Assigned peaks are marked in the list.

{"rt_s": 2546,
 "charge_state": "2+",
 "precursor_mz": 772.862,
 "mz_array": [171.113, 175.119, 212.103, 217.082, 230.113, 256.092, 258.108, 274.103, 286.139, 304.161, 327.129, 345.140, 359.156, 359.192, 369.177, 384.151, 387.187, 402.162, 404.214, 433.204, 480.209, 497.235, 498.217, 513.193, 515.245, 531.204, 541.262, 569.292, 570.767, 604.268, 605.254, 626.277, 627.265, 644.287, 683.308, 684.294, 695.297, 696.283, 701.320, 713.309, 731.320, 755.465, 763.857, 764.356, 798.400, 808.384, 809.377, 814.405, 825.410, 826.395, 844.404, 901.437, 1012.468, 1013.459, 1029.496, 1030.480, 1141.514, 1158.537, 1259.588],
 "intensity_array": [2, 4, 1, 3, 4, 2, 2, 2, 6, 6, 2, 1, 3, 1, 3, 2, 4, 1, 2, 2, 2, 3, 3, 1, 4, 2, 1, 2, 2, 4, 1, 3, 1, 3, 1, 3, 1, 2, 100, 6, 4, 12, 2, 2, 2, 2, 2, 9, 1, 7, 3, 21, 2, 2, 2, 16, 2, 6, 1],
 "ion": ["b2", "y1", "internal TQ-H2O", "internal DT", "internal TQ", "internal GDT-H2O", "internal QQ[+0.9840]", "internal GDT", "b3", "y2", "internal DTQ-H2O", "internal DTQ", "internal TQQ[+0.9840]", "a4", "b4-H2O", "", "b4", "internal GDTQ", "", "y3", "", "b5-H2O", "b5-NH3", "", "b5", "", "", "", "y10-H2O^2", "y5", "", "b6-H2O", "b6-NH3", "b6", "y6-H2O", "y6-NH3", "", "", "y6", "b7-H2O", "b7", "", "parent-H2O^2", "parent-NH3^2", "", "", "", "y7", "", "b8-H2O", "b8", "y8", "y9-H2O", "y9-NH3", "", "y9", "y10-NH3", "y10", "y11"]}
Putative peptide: LGDTQQ[+0.9840]SIPGNEER
Confidence in the match: 0.99
Formula: C62H101N19O27
Monoisotopic mass: 1543.7114 Da
Residues whose order the peaks leave open: L1-G2, G10-N11

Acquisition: The sample material stems from Homo sapiens. Digestion protease: trypsin. These are HCD spectra.